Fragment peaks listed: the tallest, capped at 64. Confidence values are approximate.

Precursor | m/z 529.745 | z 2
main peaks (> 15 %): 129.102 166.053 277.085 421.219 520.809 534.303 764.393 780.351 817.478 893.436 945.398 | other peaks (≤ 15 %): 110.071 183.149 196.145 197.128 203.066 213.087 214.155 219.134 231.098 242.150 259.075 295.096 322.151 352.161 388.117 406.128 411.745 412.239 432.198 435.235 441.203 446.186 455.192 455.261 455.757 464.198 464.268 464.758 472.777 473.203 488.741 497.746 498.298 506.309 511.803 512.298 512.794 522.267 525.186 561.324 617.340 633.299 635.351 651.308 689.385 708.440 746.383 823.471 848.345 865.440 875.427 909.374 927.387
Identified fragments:
166.053: y1
295.096: y2
525.186: y4
848.345: y7
945.398: y8
473.203: y8^2+
435.235: b4
534.303: b5
635.351: b6
764.393: b7
893.436: b8
231.098: y2-64
277.085: y2-18
406.128: y3-18
927.387: y8-18
441.203: y8-64^2+
464.198: y8-18^2+
617.340: b6-18
746.383: b7-18
875.427: b8-18
183.149: a2
506.309: a5
865.440: a8
497.746: precursor-64^2+
322.151: internal-PSH
421.219: internal-PSHV
522.267: internal-PSHVT
651.308: internal-PSHVTE
110.071: imm(H)
Sequences that fit:
1) LPSHVTEEM(ox) - 99%
Modifications: oxidation on M9
Formula: C44H71N11O17S
Bonds covered: 7 of 8
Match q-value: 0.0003
Protein: Transcriptional regulator QRICH1 (QRICH1, Q2TAL8)
Residues: 599-607

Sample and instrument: Material from Homo sapiens was analysed. Sample details: extract: HLA-I bound peptides (immunoprecipitation). The workflow contained no protease digestion step. Run on Orbitrap Fusion Lumos, fragmented with HCD.